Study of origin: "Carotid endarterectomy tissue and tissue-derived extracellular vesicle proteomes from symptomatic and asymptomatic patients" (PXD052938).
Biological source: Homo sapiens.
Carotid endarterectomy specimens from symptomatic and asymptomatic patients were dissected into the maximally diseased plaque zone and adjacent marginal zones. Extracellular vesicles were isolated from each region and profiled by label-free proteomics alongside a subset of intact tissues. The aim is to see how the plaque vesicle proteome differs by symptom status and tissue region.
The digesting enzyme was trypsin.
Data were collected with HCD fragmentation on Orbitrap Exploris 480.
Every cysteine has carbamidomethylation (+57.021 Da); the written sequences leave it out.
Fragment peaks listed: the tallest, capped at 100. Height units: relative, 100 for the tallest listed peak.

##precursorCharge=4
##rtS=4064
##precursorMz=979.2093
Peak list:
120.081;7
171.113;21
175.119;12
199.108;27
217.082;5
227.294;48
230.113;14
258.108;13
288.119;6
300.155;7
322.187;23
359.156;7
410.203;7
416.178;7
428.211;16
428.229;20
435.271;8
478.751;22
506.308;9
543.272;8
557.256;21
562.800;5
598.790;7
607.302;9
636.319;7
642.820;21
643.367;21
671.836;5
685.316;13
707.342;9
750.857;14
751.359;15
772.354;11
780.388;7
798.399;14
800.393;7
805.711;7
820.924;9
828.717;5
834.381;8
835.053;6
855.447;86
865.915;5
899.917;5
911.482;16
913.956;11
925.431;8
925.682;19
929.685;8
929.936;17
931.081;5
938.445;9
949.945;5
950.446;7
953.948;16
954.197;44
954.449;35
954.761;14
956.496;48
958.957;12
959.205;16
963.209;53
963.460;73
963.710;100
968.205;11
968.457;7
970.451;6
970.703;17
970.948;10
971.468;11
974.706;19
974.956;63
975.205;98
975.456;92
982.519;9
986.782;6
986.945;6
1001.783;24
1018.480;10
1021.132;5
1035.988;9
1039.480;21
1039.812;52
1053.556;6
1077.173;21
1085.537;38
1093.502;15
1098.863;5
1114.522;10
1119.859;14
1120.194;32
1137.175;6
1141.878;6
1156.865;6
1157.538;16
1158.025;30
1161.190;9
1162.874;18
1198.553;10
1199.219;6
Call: TPTQEQLLAAAM(ox)AAARGEDEDEVSEAQETPDHAIFR (99%)
Mods: oxidation on M12 | Molecular formula: C163H257N47O63S | Monoisotopic mass: 3912.8072 Da | Error: +0.2 ppm | Share of listed intensity explained: 82% | Backbone bonds with an ion: 29 of 35 | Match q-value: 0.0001 | From protein: Adipocyte enhancer-binding protein 1 (AEBP1, Q8IUX7) | Position in protein: 778-813 | Taxon: Homo sapiens | Stretches of unproven order: A11-A14, A15-R16, G17-E18, P30-D31
Ions assigned:
* 120.08 = imm. F
* 171.11 = a2
* 175.12 = y1
* 199.11 = b2
* 217.08 = int(SE)
* 230.11 = int(TQ)
* 258.11 = int(QE)
* 288.12 = int(SEA)
* 300.16 = b3
* 322.19 = y2
* 359.16 = int(TQE)
* 410.20 = b4-H2O
* 416.18 = int(SEAQ)
* 428.21 = b4
* 428.23 = y7++
* 435.27 = y3
* 478.75 = y8++
* 506.31 = y4
* 543.27 = y9++
* 557.26 = b5
* 598.79 = y10-NH3++
* 607.30 = y10++
* 642.82 = y11++
* 643.37 = y5
* 685.32 = b6
* 707.34 = y12++
* 750.86 = y13++
* 751.36 = y13++ iso1
* 780.39 = b7-H2O
* 798.40 = b7
* 800.39 = y14++
* 820.92 = b16++
* 834.38 = y22+++
* 855.45 = y7
* 911.48 = b8
* 913.96 = b18++
* 929.69 = y34++++
* 929.94 = y34++++ iso1
* 953.95 = y35++++
* 954.20 = y35++++ iso1
* 954.45 = y35++++ iso2
* 956.50 = y8
* 963.21 = p-CH4SO++++
* 963.46 = p-CH4SO++++ iso1
* 963.71 = p-CH4SO++++ iso2
* 971.47 = b19++
* 974.71 = p-H2O++++
* 974.96 = p-NH3++++
* 975.21 = p-NH3++++ iso1
* 975.46 = p-NH3++++ iso2
* 982.52 = b9
* 986.95 = y17++
* 1001.78 = y28+++
* 1035.99 = b20++
* 1039.48 = y29+++
* 1039.81 = y29+++ iso1
* 1053.56 = b10
* 1077.17 = y30+++
* 1085.54 = y9
* 1093.50 = b21++
* 1119.86 = y31+++
* 1120.19 = y31+++ iso1
* 1158.03 = b22++
* 1162.87 = y32+++
* 1198.55 = b23-H2O++